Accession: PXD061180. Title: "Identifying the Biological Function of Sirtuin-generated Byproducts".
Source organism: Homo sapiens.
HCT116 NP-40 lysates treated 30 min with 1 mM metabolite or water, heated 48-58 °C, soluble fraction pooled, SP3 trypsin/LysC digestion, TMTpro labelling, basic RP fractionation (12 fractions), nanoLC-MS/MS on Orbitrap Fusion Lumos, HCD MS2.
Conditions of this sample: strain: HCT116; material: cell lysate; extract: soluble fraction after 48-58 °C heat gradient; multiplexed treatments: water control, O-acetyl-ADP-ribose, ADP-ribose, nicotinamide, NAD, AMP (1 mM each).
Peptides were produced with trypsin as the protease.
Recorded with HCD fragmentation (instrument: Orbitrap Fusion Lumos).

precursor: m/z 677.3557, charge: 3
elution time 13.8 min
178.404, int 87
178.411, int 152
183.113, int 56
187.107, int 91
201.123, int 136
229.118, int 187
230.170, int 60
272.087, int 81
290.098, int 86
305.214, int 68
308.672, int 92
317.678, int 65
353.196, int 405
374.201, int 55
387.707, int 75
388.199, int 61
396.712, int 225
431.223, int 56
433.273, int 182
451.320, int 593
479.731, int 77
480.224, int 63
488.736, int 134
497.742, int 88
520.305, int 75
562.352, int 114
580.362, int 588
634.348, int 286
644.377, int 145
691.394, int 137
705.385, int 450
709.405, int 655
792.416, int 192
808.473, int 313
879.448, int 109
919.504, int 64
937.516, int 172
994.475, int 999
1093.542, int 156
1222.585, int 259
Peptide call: [+304.2071]-QSNASSDVEVEEK[+304.2071] (prob. 99%)
Formula: C72[13C]14H142N18[15N]4O33 | Bonds covered: 12 of 12 | Organism: Homo sapiens | Observed mass: 2029.045 Da
Assigned peaks:
- internal-VE-CO, 201.123
- internal-VE, 229.118
- internal-SSD-H2O, 272.087
- internal-SSD, 290.098
- intact tag, 305.214
- b1, 433.273
- y1, 451.320
- b2, 520.305
- y2-H2O, 562.352
- y2, 580.362
- b3, 634.348
- y3-H2O, 691.394
- b4, 705.385
- y3, 709.405
- b5, 792.416
- y4, 808.473
- b6, 879.448
- y5-H2O, 919.504
- y5, 937.516
- b7, 994.475
- b8, 1093.542
- b9, 1222.585